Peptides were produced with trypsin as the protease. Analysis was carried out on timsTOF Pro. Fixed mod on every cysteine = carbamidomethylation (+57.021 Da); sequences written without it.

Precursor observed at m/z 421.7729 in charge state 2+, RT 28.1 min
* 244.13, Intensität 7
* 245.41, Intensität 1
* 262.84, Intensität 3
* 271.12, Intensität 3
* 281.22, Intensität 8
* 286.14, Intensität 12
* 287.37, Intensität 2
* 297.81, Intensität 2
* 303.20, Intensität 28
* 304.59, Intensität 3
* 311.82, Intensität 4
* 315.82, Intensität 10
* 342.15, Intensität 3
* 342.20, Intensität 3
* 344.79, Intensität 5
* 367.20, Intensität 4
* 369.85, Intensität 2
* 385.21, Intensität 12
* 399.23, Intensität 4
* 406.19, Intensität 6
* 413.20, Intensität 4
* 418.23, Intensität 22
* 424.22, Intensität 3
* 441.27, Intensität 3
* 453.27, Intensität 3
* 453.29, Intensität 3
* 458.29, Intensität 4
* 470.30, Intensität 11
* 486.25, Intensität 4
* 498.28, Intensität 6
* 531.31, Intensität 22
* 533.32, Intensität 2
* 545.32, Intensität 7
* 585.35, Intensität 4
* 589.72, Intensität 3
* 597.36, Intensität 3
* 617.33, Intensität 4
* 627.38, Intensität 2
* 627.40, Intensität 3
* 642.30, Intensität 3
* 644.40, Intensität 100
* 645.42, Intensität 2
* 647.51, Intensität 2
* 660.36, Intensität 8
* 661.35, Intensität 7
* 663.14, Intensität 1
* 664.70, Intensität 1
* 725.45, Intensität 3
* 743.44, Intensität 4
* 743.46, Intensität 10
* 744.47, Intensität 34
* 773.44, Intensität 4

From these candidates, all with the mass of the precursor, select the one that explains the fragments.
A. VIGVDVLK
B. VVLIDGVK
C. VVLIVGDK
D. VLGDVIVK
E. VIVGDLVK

VVLIDGVK, choice B. Tally of matched b and y ions: 1 for A, 6 for B, 4 for C, 3 for D and 3 for E.

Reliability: 99%
Fragment assignments: y3 at 303.20, y4 at 418.23, y5 at 531.31, y6 at 644.40, y7 at 743.46, b6 at 597.36, y6-NH3 at 627.38, y7-H2O at 725.45, int(LID) at 342.20, int(VLID) at 441.27